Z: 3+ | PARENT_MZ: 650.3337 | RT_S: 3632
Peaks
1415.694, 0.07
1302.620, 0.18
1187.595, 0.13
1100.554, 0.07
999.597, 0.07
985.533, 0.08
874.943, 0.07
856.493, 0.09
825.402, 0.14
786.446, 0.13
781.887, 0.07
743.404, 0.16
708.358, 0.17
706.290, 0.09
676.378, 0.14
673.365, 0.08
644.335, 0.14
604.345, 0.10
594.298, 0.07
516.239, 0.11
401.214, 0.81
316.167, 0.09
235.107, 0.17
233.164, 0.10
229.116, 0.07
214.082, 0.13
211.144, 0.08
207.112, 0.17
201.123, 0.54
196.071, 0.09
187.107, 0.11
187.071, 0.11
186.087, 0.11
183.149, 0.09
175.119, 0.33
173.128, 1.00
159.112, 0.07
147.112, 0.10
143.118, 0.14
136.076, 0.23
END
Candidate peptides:
- SIVSFLDSDELVKDPER, near certain, 99%
Modifications: none; Molecular formula: C85H137N21O31; Monoisotopic mass: 1947.9789 Da; Precursor error: +0.2 ppm; Explained intensity: 72%; Cleavages seen: 14 of 16; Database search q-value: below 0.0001; Protein: Uncharacterized protein (PTTT1_LOCUS46967, A0A8J9TE86); Protein positions: 90-106; Precursor neutral mass: 1947.979 Da; Order not fixed by the main ion series: S1-I2, P15-E16
Ions assigned: 175.12 = y1; 401.21 = y3; 516.24 = y4; 644.34 = y5; 743.40 = y6; 856.49 = y7; 985.53 = y8; 1100.55 = y9; 1187.60 = y10; 594.30 = y10++; 1302.62 = y11; 1415.69 = y12; 708.36 = y12++; 781.89 = y13++; 825.40 = y14++; 874.94 = y15++; 201.12 = b2; 173.13 = a2; 159.11 = VS-CO internal; 187.11 = VS internal; 207.11 = SF-CO internal; 229.12 = LD internal; 235.11 = SF internal

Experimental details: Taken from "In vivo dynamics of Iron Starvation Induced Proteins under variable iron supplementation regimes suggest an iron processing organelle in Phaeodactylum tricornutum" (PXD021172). organism=Phaeodactylum tricornutum. Conditions of this sample: material: cells. Protease used: trypsin. Acquired on Q Exactive Plus.